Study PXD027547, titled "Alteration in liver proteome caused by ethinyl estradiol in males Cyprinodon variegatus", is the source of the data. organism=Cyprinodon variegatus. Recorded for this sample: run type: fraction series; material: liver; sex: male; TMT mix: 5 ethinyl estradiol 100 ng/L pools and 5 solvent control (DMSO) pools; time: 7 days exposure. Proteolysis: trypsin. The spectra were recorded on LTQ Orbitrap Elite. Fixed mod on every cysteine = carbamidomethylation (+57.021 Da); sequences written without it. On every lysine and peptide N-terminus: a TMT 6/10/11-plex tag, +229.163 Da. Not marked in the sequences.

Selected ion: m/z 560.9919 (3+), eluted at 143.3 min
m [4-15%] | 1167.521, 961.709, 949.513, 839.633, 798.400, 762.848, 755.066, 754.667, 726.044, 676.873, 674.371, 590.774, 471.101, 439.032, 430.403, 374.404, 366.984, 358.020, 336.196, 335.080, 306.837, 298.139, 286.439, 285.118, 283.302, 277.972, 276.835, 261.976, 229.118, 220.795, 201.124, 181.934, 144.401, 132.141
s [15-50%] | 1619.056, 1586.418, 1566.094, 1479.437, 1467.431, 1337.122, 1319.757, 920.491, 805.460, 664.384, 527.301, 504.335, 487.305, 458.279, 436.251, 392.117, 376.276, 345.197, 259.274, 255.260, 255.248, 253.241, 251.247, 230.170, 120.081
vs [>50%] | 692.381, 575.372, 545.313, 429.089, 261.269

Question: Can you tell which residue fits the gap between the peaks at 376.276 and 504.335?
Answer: gap=128.059; residue=glutamine (Q); residue mass=128.059

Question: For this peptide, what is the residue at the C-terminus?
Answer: Lysine [K].

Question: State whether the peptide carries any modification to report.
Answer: No.

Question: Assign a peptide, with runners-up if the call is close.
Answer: DISFLDSVAQK (confidence 0.99)

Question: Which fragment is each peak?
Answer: 120.081 [imm F] | 201.124 [int(IS)] | 229.118 [int(LD)] | 230.170 [intact tag] | 345.197 [b1] | 376.276 [y1] | 458.279 [b2] | 487.305 [y2-NH3] | 504.335 [y2] | 527.301 [b3-H2O] | 545.313 [b3] | 575.372 [y3] | 664.384 [a4] | 674.371 [b4-H2O] | 692.381 [b4] | 805.460 [b5] | 920.491 [b6]

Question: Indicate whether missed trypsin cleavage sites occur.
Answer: Missed sites: 0.

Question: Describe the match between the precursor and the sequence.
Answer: We calculate m/z 560.9906, so the error is +2.3 ppm.